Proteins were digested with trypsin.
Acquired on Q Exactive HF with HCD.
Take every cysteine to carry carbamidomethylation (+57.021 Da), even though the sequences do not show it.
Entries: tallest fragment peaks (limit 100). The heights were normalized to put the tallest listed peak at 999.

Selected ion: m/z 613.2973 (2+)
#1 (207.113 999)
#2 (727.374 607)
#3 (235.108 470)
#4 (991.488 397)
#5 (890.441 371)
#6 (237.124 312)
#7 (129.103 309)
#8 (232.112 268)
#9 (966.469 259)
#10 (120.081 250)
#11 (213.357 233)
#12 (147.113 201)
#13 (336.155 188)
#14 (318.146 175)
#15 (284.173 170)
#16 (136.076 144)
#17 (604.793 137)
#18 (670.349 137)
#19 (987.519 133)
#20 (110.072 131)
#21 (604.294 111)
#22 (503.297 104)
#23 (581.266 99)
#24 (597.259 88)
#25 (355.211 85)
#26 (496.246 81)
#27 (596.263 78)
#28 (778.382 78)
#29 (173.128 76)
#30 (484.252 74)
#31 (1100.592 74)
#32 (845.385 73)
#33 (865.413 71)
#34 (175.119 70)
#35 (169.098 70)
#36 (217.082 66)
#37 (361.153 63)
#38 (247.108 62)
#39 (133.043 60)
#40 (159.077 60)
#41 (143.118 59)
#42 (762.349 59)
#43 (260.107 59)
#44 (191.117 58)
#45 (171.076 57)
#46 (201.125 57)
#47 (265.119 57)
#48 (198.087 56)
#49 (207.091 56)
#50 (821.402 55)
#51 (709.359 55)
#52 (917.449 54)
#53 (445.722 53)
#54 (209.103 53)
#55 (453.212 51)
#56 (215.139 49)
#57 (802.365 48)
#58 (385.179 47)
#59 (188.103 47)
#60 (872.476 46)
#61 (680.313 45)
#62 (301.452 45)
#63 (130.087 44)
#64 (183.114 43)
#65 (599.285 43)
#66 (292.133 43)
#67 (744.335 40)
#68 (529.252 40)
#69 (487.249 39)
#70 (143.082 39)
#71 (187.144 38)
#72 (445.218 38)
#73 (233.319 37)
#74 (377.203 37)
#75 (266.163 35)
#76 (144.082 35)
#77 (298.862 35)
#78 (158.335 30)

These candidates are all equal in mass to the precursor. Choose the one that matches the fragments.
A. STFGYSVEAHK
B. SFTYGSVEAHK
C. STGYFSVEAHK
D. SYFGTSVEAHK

Answer: B

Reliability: 0.99
Assigned peaks: 207.113 = a_2 | 727.374 = y_7 | 235.108 = b_2 | 991.488 = y_9 | 890.441 = y_8 | 237.124 = int. TY-28 | 129.103 = y_1-18 | 120.081 = Imm-F | 147.113 = y_1 | 336.155 = b_3 | 318.146 = b_3-18 | 284.173 = y_2 | 136.076 = Imm-Y | 604.793 = prec-18(2+) 13C | 670.349 = y_6 | 110.072 = Imm-H | 604.294 = prec-18(2+) | 355.211 = y_3 | 496.246 = y_9(2+) | 484.252 = y_4 | 247.108 = int. TY-18 | 265.119 = int. TY | 709.359 = y_7-18 | 445.722 = y_8(2+) | 209.103 = int. AH | 130.087 = y_1-17 | 266.163 = y_2-18